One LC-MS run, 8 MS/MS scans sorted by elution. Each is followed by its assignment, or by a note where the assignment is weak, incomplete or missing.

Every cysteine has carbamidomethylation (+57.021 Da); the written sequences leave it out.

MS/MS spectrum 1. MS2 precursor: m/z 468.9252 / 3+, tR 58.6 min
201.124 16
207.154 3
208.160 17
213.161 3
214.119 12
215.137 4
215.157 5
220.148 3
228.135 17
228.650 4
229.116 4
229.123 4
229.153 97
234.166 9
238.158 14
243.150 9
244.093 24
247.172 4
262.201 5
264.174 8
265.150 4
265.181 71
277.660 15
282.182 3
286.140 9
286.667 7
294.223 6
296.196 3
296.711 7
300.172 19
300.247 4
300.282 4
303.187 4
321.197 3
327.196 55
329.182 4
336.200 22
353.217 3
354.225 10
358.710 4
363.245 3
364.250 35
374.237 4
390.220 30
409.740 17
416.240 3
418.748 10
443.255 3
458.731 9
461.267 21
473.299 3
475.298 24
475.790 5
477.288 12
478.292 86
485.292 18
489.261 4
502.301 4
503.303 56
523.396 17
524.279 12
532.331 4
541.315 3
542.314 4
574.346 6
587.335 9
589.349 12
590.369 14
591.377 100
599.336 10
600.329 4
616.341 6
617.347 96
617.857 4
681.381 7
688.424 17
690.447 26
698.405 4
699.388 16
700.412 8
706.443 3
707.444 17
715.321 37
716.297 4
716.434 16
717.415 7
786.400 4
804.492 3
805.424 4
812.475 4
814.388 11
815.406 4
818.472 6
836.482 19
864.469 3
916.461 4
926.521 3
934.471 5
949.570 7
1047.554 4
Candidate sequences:
#1 R(+6.02)ASS(+79.97)LNVLNVGGK(+4.03) [95%]
#2 R(+6.02)AS(+79.97)SLNVLNVGGK(+4.03) [5%]
The peaks do not settle the modification site.
Precursor error: +0.5 ppm
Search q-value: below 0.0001
Interpreted peaks for the first candidate:
208.160  y2
265.181  y3
364.250  y4
478.292  y5
591.377  y6
296.196  y6(2+)
690.447  y7
804.492  y8
234.166  b2
321.197  b3
715.321  b6
814.388  b7
247.172  y3-H2O
461.267  y5-NH3
574.346  y6-NH3
303.187  b3-H2O
390.220  b4-H3PO4
503.303  b5-H3PO4
617.347  b6-H3PO4
358.710  b7-H3PO4(2+)
786.400  a7
213.161  int VL
214.119  int NV
228.135  int LN

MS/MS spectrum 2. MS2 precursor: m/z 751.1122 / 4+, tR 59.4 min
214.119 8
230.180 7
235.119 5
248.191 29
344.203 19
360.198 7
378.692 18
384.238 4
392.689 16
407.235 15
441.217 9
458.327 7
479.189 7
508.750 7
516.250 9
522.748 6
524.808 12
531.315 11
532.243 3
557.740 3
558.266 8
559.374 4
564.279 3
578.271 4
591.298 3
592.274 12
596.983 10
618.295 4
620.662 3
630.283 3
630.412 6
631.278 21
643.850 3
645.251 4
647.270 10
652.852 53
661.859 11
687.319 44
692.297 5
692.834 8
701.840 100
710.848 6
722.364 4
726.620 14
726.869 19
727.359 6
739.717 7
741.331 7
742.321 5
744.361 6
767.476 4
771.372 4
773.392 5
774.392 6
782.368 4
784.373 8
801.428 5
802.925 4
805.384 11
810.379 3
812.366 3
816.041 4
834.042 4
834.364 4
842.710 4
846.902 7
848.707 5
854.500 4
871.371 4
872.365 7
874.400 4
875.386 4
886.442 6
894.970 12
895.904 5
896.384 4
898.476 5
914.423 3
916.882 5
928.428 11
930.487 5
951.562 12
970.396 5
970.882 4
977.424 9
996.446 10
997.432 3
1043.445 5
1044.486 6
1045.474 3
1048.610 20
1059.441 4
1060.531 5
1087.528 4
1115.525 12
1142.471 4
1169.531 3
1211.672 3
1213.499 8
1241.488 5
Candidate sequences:
#1 YR(+6.02)EYS(+79.97)PPYAPSHQQYPPSHATPLPK(+4.03) [99%]
Precursor error: -0.3 ppm
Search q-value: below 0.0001
Species: Homo sapiens
Interpreted peaks:
248.191  y2
458.327  y4
559.374  y5
630.412  y6
767.476  y7
384.238  y7(2+)
854.500  y8
951.562  y9
1048.610  y10
524.808  y10(2+)
1211.672  y11
802.925  y14(2+)
894.970  y16(2+)
596.983  y16(3+)
930.487  y17(2+)
620.662  y17(3+)
739.717  y20(3+)
618.295  b4
1142.471  b8
1213.499  b9
977.424  b15(2+)
848.707  b21(3+)
230.180  y2-H2O
661.859  y12-NH3(2+)
687.319  b5-H3PO4
784.373  b6-H3PO4
392.689  b6-H3PO4(2+)
441.217  b7-H3PO4(2+)
1044.486  b8-H3PO4
522.748  b8-H3PO4(2+)
1115.525  b9-H3PO4
558.266  b9-H3PO4(2+)
647.270  b10-NH3(2+)
846.902  b14-H3PO4(2+)
928.428  b15-H3PO4(2+)
726.620  precursor-H3PO4(4+)
578.271  int PSHQQ
741.331  int PSHQQY
726.869  precursor-H3PO4(4+) 13C

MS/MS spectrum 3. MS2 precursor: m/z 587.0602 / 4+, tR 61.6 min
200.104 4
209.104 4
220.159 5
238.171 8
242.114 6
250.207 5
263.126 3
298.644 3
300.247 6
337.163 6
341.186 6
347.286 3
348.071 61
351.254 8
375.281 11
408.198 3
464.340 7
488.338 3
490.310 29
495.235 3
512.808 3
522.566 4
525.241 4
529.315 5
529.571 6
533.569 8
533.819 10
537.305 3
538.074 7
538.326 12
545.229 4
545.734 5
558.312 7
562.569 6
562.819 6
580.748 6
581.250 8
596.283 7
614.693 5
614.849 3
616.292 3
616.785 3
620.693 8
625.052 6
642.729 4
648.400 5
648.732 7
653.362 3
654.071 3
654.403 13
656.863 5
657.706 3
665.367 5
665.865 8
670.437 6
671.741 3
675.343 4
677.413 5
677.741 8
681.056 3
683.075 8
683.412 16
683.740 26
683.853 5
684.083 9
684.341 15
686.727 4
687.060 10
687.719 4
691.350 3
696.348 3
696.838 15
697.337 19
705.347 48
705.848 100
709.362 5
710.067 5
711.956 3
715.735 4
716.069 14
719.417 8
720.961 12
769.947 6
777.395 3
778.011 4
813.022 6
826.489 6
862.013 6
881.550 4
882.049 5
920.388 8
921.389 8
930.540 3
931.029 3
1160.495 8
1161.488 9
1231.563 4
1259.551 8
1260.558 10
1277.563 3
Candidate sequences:
#1 TSAQHALTS(+79.97)VSR(+6.02)GSS(+79.97)LK(+4.03)ILSK(+4.03) [25%]
#2 TSAQHALTS(+79.97)VSR(+6.02)GS(+79.97)SLK(+4.03)ILSK(+4.03) [10%]
#3 TSAQHALTSVS(+79.97)R(+6.02)GSS(+79.97)LK(+4.03)ILSK(+4.03) [10%]
#4 TSAQHALTS(+79.97)VS(+79.97)R(+6.02)GSSLK(+4.03)ILSK(+4.03) [10%]
The peaks do not settle the modification site.
Interpreted peaks for the first candidate:
238.171  y2
351.254  y3
464.340  y4
653.362  y17(3+)
525.241  b5
263.126  b5(2+)
596.283  b6
298.644  b6(2+)
709.362  b7
220.159  y2-H2O
719.417  y13-H3PO4(2+)
769.947  y14-H3PO4(2+)
826.489  y15-H3PO4(2+)
862.013  y16-H3PO4(2+)
930.540  y17-H3PO4(2+)
242.114  b3-H2O
691.350  b7-H2O
562.569  precursor-H3PO4(4+)
562.819  precursor-H3PO4(4+) 13C

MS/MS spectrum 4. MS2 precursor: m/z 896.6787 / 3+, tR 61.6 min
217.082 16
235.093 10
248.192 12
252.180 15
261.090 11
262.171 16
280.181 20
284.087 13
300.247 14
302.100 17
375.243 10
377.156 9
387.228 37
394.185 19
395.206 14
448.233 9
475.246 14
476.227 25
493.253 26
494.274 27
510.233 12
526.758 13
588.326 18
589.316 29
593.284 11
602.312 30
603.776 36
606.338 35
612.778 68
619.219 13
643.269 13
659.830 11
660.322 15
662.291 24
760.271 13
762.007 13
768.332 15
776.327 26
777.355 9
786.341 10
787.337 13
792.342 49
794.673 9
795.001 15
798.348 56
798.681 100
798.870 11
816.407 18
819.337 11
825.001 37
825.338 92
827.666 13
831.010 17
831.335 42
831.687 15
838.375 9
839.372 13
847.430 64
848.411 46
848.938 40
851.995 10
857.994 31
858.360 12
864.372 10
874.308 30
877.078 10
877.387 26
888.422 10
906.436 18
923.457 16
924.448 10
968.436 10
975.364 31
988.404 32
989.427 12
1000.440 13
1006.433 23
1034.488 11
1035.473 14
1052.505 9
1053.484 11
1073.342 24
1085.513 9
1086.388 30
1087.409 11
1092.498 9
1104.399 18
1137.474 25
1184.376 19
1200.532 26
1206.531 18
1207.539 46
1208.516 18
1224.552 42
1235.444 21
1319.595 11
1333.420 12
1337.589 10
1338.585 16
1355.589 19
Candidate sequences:
#1 QQHVISTEEGDMMETNS(+79.97)T(+79.97)DDEK(+4.03) [85%]
Precursor error: +7.0 ppm
Species: Homo sapiens
Interpreted peaks:
280.181  y2
395.206  y3
510.233  y4
1073.342  y8
1333.420  y10
394.185  b3
493.253  b4
606.338  b5
923.457  b8
1052.505  b9
526.758  b9(2+)
1224.552  b11
612.778  b11(2+)
1355.589  b12
262.171  y2-H2O
760.271  y6-H3PO4
874.308  y7-H3PO4
975.364  y8-H3PO4
1104.399  y9-H3PO4
1184.376  y9-H2O
1235.444  y10-H3PO4
377.156  b3-NH3
475.246  b4-H2O
476.227  b4-NH3
588.326  b5-H2O
589.316  b5-NH3
906.436  b8-NH3
1034.488  b9-H2O
1035.473  b9-NH3
1092.498  b10-NH3
1206.531  b11-H2O
1207.539  b11-NH3
603.776  b11-H2O(2+)
1337.589  b12-H2O
284.087  int EGD-H2O
302.100  int EGD

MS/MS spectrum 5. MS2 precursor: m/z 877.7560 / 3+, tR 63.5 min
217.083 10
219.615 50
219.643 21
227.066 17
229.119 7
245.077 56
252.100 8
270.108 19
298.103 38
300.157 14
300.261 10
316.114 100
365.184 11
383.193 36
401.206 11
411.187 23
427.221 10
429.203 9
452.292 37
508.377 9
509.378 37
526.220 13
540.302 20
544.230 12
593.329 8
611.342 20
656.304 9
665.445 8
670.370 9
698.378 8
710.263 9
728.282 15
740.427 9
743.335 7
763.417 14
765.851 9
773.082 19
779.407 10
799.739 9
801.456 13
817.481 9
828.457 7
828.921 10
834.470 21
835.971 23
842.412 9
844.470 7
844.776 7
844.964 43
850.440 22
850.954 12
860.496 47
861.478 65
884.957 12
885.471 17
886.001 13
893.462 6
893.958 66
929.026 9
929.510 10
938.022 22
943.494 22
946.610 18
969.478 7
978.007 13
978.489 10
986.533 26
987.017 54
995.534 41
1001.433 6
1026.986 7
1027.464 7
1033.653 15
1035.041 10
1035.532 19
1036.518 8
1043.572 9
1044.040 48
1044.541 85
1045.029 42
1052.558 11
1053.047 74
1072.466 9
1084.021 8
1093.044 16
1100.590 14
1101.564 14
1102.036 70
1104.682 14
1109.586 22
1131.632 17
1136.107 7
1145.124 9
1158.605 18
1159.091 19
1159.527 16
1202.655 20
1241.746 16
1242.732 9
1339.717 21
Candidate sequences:
#1 EDALDDSVSSSSVHASPLASS(+79.97)PVR(+6.02)K(+4.03) [75%]
#2 EDALDDSVSSSSVHASPLAS(+79.97)SPVR(+6.02)K(+4.03) [20%]
The peaks do not settle the modification site.
Interpreted peaks for the first candidate:
509.378  y4
763.417  y6
1131.632  y10
1202.655  y11
1339.717  y12
670.370  y12(2+)
850.440  y16(2+)
893.958  y17(2+)
943.494  y18(2+)
987.017  y19(2+)
1044.541  y20(2+)
1102.036  y21(2+)
245.077  b2
316.114  b3
429.203  b4
544.230  b5
665.445  y6-H3PO4
929.510  y8-H2O
946.610  y9-H3PO4
1033.653  y10-H3PO4
1104.682  y11-H3PO4
1241.746  y12-H3PO4
801.456  y16-H3PO4(2+)
844.964  y17-H3PO4(2+)
884.957  y17-H2O(2+)
938.022  y19-H3PO4(2+)
978.007  y19-H2O(2+)
978.489  y19-NH3(2+)
995.534  y20-H3PO4(2+)
1035.532  y20-H2O(2+)
1053.047  y21-H3PO4(2+)
1093.044  y21-H2O(2+)
1109.586  y22-H3PO4(2+)
1145.124  y23-H3PO4(2+)
227.066  b2-H2O
298.103  b3-H2O
411.187  b4-H2O
526.220  b5-H2O
728.282  b7-H2O
217.083  a2
401.206  a4
229.119  int LD
300.157  int DAL

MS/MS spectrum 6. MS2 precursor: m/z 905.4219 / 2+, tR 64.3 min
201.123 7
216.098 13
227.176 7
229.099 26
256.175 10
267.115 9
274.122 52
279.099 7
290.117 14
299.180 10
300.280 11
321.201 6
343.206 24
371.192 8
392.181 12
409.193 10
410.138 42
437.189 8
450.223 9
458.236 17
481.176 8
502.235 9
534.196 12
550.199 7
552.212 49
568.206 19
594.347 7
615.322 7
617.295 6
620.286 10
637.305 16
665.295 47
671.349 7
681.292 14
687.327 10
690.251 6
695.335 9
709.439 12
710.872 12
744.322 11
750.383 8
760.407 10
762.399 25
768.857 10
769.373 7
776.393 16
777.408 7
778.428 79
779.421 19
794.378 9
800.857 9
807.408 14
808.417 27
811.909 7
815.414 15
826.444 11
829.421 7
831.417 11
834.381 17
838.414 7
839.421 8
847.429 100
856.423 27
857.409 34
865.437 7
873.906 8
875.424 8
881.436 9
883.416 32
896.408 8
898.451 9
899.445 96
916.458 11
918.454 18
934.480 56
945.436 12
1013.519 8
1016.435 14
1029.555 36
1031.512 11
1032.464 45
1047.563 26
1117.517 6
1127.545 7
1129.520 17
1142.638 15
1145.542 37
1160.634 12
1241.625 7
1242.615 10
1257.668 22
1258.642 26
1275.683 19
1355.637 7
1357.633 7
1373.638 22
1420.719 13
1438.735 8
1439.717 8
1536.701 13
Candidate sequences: no reliable match

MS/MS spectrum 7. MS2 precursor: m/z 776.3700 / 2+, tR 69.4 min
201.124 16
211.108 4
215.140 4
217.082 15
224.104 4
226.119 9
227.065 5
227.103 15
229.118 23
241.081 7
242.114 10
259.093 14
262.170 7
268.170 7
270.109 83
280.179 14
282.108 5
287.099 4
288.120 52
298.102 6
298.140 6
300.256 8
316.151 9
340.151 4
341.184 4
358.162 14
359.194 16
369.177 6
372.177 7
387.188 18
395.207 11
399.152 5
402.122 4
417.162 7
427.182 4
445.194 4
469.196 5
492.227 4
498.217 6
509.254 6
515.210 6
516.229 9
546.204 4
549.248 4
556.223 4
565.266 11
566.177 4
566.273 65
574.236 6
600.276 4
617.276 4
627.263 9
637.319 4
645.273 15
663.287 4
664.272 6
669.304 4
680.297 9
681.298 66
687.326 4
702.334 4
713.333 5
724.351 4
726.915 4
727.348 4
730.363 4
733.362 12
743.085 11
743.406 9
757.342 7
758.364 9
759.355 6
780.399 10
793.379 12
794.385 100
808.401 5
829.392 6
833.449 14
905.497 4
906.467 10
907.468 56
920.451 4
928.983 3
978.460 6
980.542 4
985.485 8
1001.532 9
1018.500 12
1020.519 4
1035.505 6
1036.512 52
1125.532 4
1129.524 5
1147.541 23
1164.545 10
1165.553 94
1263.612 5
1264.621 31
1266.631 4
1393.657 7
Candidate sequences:
#1 ASEVEEILDGNDEK(+4.03) [99%]
Precursor error: +0.3 ppm
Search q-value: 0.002
Species: Homo sapiens
Interpreted peaks:
280.179  y2
395.207  y3
509.254  y4
566.273  y5
681.298  y6
794.385  y7
907.468  y8
1036.512  y9
1165.553  y10
1264.621  y11
1393.657  y12
288.120  b3
387.188  b4
516.229  b5
645.273  b6
758.364  b7
262.170  y2-H2O
492.227  y4-NH3
549.248  y5-NH3
663.287  y6-H2O
664.272  y6-NH3
1018.500  y9-H2O
1147.541  y10-H2O
270.109  b3-H2O
369.177  b4-H2O
498.217  b5-H2O
627.263  b6-H2O
359.194  a4
617.276  a6
730.363  a7
201.124  int EV-CO
211.108  int EV-H2O
217.082  int SE
229.118  int EV
241.081  int EE-H2O
259.093  int EE
287.099  int DGN
298.140  int SEV-H2O
316.151  int SEV
340.151  int EVE-H2O
358.162  int EVE
372.177  int EEI
445.194  int SEVE

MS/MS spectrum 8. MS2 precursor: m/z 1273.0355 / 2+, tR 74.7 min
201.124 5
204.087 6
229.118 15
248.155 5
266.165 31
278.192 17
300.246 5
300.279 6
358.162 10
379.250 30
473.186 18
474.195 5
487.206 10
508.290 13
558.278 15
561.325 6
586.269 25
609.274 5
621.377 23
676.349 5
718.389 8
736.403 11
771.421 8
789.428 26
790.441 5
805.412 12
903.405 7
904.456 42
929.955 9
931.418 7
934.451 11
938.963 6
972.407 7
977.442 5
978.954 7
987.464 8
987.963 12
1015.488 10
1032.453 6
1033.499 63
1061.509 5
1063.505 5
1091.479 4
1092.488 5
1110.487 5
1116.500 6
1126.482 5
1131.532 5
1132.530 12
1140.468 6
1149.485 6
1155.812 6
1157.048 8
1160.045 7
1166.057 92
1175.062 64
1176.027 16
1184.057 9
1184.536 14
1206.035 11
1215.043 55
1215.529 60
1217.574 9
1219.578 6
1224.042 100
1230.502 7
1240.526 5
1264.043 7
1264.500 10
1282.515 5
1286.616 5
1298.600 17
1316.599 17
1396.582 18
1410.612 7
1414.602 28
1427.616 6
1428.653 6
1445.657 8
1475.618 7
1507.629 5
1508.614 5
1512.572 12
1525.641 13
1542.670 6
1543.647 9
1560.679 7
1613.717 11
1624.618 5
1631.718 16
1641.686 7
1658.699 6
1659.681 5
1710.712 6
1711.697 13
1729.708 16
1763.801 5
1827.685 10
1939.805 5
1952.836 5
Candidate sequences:
#1 VEEDLK(+4.03)ADEPSS(+79.97)EES(+79.97)DLEIDK(+4.03) [90%]
#2 VEEDLK(+4.03)ADEPS(+79.97)SEES(+79.97)DLEIDK(+4.03) [5%]
The peaks do not settle the modification site.
Precursor error: +1.2 ppm
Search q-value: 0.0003
Interpreted peaks for the first candidate:
266.165  y2
379.250  y3
508.290  y4
621.377  y5
736.403  y6
903.405  y7
1032.453  y8
1512.572  y12
1827.685  y15
229.118  b2
358.162  b3
473.186  b4
586.269  b5
718.389  b6
789.428  b7
904.456  b8
1033.499  b9
1217.574  b11
1140.468  b19(2+)
248.155  y2-H2O
805.412  y7-H3PO4
934.451  y8-H3PO4
1063.505  y9-H3PO4
1230.502  y10-H3PO4
1414.602  y12-H3PO4
1543.647  y13-H3PO4
1729.708  y15-H3PO4
931.418  y16-H3PO4(2+)
987.963  y17-H3PO4(2+)
771.421  b7-H2O
1015.488  b9-H2O
1286.616  b12-H3PO4
1711.697  b15-H3PO4
1939.805  b17-H3PO4
1091.479  b19-H3PO4(2+)
201.124  a2
558.278  a5
1224.042  precursor-H3PO4(2+)
1264.043  precursor-H2O(2+)
1264.500  precursor-NH3(2+)
487.206  int EEDL

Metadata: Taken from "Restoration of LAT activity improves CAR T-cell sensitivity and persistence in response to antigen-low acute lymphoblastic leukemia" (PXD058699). This sample is of Homo sapiens origin. Conditions of this sample: strain: Jurkat (CD22BBz CAR clone) co-incubated with NALM6; material: cells; time: 15 min co-incubation; extract: phosphopeptides (TiO2 and Fe-NTA enrichment); fraction: high pH fraction 5. enzyme=trypsin. Fragmentation: HCD; instrument: Q Exactive HF-X.